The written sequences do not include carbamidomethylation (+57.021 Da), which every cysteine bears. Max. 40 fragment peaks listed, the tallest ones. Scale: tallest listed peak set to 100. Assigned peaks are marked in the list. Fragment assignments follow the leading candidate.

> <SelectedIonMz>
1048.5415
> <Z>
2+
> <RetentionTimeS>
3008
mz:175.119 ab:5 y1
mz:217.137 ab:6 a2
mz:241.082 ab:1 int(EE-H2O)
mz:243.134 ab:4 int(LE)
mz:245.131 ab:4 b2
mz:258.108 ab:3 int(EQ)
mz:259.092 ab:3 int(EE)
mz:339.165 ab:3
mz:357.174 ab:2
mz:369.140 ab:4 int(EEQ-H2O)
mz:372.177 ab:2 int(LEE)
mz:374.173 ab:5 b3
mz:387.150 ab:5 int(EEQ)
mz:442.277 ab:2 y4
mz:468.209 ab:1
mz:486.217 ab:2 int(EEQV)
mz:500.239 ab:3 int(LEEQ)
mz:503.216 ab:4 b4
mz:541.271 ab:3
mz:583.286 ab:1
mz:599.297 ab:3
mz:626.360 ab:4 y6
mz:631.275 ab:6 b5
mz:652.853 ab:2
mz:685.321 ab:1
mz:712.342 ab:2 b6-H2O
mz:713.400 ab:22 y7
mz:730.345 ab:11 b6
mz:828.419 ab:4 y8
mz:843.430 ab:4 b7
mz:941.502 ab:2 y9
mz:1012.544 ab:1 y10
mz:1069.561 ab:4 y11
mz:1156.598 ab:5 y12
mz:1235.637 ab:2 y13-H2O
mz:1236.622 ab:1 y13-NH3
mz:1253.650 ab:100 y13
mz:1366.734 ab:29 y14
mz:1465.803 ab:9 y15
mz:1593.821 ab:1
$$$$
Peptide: MLEEQVLPSGAIDSPSPAVR [very strong]
Modifications: none; Chemical formula: C90H150N24O31S; Calculated monoisotopic mass: 2095.0620 Da; Backbone bonds with an ion: 15 of 19; From protein: ATP/GTP-binding protein (FRAAL2322, Q0RNB8); Protein positions: 905-924; Protein's organism: Frankia alni; Neutral mass: 2095.068 Da

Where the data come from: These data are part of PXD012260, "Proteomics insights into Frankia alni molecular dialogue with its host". Species: Frankia alni ACN14a. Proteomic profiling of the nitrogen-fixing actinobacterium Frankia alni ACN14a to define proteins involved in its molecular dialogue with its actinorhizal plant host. Sample conditions: strain: ACN14a. For digestion, trypsin was used. Spectra were acquired on Q Exactive.